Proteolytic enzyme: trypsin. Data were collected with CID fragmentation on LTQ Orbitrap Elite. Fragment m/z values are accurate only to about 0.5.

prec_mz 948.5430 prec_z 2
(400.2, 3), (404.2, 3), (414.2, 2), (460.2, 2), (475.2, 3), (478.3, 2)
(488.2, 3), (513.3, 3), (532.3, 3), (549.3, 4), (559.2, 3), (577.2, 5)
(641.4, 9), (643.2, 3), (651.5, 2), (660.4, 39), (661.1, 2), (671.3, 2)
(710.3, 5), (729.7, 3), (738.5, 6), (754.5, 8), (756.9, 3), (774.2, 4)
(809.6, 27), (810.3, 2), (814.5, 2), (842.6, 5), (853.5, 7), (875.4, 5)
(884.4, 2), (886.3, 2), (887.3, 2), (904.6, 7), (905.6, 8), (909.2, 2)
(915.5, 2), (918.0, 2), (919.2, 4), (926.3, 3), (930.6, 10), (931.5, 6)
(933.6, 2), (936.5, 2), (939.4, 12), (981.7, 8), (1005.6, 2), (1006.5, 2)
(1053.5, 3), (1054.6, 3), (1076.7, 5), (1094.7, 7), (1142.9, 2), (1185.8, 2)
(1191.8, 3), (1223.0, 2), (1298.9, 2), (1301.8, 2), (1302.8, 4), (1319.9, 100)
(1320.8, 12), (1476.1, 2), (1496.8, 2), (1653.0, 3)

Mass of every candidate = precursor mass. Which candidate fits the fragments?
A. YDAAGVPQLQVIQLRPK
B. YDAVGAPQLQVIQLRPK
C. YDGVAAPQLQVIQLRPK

The peptide is YDAAGVPQLQVIQLRPK (A). Matching b and y ions: 22 for A, 18 for B and 17 for C.

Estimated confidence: very high
What each peak is:
- 1319.9: y_11
- 660.4: y_11^2+
- 809.6: y_15^2+
- 939.4: precursor-18^2+
- 1320.8: y_11 isotope
- 641.4: y_5
- 754.5: y_6
- 981.7: y_8
- 853.5: y_7
- 1094.7: y_9
- 738.5: y_13^2+
- 577.2: b_6
- 1076.7: y_9-18
- 549.3: a_6
- 1302.8: y_11-17
- 513.3: y_4
- 559.2: b_6-18
- 400.2: y_3
- 1653.0: b_15
- 404.2: b_4-17
- 460.2: b_5-18
- 478.3: b_5
- 915.5: b_9
- 1496.8: b_14
- 1301.8: y_11-18